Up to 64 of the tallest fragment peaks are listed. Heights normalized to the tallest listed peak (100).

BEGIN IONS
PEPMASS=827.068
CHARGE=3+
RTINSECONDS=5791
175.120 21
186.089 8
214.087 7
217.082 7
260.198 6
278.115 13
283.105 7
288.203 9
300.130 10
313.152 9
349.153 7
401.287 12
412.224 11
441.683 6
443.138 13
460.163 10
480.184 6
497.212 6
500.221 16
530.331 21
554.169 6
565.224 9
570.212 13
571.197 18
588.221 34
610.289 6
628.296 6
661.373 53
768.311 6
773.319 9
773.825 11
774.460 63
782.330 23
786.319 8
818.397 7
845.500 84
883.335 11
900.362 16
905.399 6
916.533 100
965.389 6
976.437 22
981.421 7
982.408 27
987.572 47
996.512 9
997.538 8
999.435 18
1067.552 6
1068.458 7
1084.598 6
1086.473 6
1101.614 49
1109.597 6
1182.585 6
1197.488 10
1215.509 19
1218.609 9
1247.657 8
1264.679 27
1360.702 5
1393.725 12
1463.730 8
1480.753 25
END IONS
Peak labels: 175.120 y1 +R, 288.203 y2 +L, 401.287 y3 +L, 530.331 y4 +E, 661.373 y5 +M, 774.460 y6 +L, 845.500 y7 +A, 916.533 y8 +A, 987.572 y9 +A, 1101.614 y10 +N, 1264.679 y11 +Y, 1393.725 y12 +E, 1480.753 y13 +S, 186.089 b2 +QG, 300.130 b3 +N, 460.163 b4 +C(cam), 588.221 b5 +Q, 786.319 b7 +PT, 900.362 b8 +N, 999.435 b9 +V, 1086.473 b10 +S, 1215.509 b11 +E, 1084.598 y10-NH3, 1247.657 y11-NH3, 1463.730 y13-NH3, 283.105 b3-NH3, 443.138 b4-NH3, 570.212 b5-H2O, 571.197 b5-NH3, 768.311 b7-H2O, 883.335 b8-NH3, 981.421 b9-H2O, 982.408 b9-NH3, 1068.458 b10-H2O, 1197.488 b11-H2O, 217.082 int SE, 278.115 int YN, 313.152 int PTN, 349.153 int YNA, 412.224 int PTNV, 628.296 int PTNVSE
Suggested sequence: QGNC(cam)QPTNVSEYNAAALMELLR
Confidence: confident, 99%
Formula: C103H167N31O36S2
Monoisotopic mass: 2478.1631 Da
Bond coverage: 19 of 21
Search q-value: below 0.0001
Protein: Angiomotin (AMOT, Q4VCS5)
Species: Homo sapiens
Measured neutral mass: 2478.182 Da
Stretches of unproven order: Q1-G2, P6-T7

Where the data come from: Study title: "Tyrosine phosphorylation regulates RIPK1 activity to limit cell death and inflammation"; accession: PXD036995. Species: Homo sapiens. Sample details: strain: HEK293T; material: cells; genotype: overexpression of Flag-tagged human RIPK1; treatment: anti-Flag pull-down of Flag-RIPK1; extract: anti-Flag immunoprecipitate, in-gel tryptic digest. Digest: trypsin. Acquired on Orbitrap Fusion with HCD.